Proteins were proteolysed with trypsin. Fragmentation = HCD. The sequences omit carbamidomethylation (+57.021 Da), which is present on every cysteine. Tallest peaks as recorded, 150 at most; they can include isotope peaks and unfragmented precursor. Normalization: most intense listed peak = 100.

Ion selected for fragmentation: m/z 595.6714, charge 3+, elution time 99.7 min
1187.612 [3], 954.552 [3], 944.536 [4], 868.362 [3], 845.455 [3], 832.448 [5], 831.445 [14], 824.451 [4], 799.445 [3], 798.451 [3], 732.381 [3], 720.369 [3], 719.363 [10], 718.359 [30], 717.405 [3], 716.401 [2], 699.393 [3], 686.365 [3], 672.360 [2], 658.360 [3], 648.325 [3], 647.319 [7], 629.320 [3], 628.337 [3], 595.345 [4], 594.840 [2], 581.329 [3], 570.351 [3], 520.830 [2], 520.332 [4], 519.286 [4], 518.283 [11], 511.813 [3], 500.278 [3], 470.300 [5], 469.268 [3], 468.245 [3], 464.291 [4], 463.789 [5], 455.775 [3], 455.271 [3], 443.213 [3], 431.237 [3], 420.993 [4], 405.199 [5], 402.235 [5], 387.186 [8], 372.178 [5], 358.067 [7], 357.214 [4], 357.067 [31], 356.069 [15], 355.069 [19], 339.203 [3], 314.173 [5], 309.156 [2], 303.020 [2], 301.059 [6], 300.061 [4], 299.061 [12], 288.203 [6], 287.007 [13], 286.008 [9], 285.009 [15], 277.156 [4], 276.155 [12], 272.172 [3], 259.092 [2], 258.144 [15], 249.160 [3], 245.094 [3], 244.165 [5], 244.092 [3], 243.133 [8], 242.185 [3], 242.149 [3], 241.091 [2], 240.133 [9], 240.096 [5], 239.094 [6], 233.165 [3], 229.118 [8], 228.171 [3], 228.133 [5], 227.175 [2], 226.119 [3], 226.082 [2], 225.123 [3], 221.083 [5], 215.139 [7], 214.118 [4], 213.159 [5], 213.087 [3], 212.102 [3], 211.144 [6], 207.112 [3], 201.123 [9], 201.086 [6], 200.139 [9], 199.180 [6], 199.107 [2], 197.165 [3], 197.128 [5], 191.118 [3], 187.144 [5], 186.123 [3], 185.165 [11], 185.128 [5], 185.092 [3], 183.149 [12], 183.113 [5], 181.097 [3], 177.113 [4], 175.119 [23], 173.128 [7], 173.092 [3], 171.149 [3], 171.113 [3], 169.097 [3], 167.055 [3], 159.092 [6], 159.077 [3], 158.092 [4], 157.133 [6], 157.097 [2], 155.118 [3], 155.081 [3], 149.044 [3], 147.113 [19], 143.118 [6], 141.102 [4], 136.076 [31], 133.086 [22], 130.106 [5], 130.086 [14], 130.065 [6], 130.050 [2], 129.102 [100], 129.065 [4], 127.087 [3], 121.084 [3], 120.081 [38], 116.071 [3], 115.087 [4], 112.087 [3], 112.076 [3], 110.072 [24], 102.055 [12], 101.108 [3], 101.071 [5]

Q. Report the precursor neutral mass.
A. Neutral mass = 3 × (m/z − 1.00728) = 1783.992 Da.

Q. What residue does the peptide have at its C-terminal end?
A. Lysine, i.e. K.

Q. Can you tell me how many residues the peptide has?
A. 15 residues.

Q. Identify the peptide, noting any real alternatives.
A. KVELKENLIAELEEK
ID confidence: 99%

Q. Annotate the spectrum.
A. y(1) 147.113, y(2) 276.155, y(3) 405.199, y(4) 518.283, y(5) 647.319, y(6) 718.359, y(7) 831.445, y(8) 944.536, y(10) 1187.612, y(11)^2 658.360, b(2) 228.171, b(3) 357.214, b(4) 470.300, b(8) 954.552, y(1)-H2O 129.102, y(1)-NH3 130.086, y(2)-H2O 258.144, y(3)-H2O 387.186, y(4)-H2O 500.278, y(5)-H2O 629.320, b(2)-NH3 211.144, b(3)-H2O 339.203, b(7)-NH3 824.451, b(8)-NH3^2 469.268, a(1) 101.108, E immonium 102.055, y(2) isotope 277.156, y(4) isotope 519.286, y(5) isotope 648.325, y(6) isotope 719.363, y(6) 2nd isotope 720.369, y(7) isotope 832.448

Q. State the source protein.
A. Sin3 histone deacetylase corepressor complex component SDS3 (SUDS3, Q9H7L9), residues 143 to 157.